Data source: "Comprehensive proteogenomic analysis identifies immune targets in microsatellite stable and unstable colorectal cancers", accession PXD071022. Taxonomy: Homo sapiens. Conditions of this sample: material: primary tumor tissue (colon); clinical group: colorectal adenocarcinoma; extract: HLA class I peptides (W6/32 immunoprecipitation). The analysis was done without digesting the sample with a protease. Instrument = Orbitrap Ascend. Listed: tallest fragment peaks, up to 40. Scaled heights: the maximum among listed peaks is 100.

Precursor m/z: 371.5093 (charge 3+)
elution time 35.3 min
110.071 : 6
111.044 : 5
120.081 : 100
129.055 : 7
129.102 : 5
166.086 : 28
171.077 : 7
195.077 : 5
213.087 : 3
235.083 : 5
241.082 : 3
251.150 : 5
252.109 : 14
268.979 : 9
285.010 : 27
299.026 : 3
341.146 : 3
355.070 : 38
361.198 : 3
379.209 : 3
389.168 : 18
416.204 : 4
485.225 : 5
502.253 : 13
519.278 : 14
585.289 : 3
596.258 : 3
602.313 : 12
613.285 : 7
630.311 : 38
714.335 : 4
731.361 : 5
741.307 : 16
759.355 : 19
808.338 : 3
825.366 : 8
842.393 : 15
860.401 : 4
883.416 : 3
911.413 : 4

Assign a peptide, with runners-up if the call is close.
NHHLQETSF
Est. probability: 0.99

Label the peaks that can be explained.
Imm-H (110.071), Imm-F (120.081), y1 (166.086), b2-17 (235.083), internal-HL (251.150), b2 (252.109), internal-HLQ (379.209), b3 (389.168), b4-17 (485.225), b4 (502.253), a5 (602.313), b5-17 (613.285), b5 (630.311), a6 (731.361), b6 (759.355), b7-18 (842.393), b7 (860.401)

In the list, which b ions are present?
b2, b3, b4, b5, b6 and b7.